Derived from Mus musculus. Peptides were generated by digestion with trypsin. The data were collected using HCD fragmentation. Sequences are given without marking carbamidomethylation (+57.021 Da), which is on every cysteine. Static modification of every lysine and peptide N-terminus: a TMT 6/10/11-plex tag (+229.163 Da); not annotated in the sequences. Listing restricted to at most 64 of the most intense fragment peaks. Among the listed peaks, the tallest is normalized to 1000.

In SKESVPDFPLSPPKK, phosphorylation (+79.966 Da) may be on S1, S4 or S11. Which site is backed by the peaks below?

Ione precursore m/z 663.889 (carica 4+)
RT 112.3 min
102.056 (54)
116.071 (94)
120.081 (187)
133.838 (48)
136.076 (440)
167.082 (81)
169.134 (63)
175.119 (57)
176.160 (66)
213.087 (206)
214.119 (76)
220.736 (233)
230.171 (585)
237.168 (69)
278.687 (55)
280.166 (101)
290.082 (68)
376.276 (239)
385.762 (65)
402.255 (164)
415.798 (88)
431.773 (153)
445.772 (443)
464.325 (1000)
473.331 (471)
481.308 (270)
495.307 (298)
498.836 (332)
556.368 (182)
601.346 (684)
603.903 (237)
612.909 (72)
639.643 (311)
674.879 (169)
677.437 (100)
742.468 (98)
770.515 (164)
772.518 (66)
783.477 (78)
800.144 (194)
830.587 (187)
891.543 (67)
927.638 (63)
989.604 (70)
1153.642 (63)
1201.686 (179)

The modification is placed on S11, which gives SKESVPDFPLS(ph)PPKK. b4²⁺ at 445.772, b5²⁺ at 495.307 and b7²⁺ at 601.346 can be matched with the modification on S11, but not with it on S4. Modification at S11 explains b4²⁺ at 445.772, b5²⁺ at 495.307 and b7²⁺ at 601.346; modification at S1 does not.

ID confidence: high, 98%
Explained peaks: y4²⁺ = 464.325 | b7²⁺ = 601.346 | whole tag = 230.171 | b4²⁺ = 445.772 | y5-H3PO4²⁺ = 498.836 | b5²⁺ = 495.307 | y1 = 376.276 | y7-H3PO4²⁺ = 603.903 | int(PD) = 213.087 | y3 = 830.587 | imm. F = 120.081 | b7 = 1201.686 | b8²⁺ = 674.879 | b3²⁺ = 402.255 | y8-H3PO4²⁺ = 677.437 | y3²⁺ = 415.798 | y10-H3PO4²⁺ = 783.477 | b5 = 989.604 | y4 = 927.638 | imm. E = 102.056